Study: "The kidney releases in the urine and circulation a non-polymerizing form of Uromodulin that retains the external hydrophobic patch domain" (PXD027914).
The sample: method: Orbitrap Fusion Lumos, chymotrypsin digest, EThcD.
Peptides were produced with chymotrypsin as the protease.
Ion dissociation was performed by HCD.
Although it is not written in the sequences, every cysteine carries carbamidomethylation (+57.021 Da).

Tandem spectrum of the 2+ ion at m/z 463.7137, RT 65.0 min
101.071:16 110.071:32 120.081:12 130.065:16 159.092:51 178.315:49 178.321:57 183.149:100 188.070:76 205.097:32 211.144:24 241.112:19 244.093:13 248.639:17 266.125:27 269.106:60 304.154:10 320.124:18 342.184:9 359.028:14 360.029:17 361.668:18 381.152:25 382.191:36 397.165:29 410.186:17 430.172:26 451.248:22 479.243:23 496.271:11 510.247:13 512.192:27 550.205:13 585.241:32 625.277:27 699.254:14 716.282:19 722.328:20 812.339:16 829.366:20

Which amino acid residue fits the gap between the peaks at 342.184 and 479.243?
A difference of 137.059 is observed; it matches histidine (H), residue mass 137.059.

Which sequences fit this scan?
PIMHQDW
Confidence in the match: 99%

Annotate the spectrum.
101.071 is Imm-Q, 110.071 is Imm-H, 159.092 is Imm-W, 183.149 is a2, 205.097 is y1, 211.144 is b2, 241.112 is int. MH-28, 244.093 is int. QD, 266.125 is int. HQ, 269.106 is int. MH, 304.154 is b5^2, 320.124 is y2, 342.184 is b3, 361.668 is b6^2, 381.152 is int. HQD, 382.191 is int. IMH, 397.165 is int. MHQ, 430.172 is y3-18, 451.248 is a4, 479.243 is b4, 510.247 is int. IMHQ, 512.192 is int. MHQD, 585.241 is y4, 699.254 is y5-17, 716.282 is y5, 722.328 is b6, 812.339 is y6-17, 829.366 is y6

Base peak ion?
The ion observed at m/z 183.149 is a2. It represents the first 2 residues (PI), charge 1+, minus CO.

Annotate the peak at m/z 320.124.
At m/z 320.124: y2, corresponding to the last 2 residues (DW), charge 1+.

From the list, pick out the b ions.
b2, b3, b4, b5 and b6.

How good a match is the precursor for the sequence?
Calculated m/z: 463.7131; error: +1.3 ppm.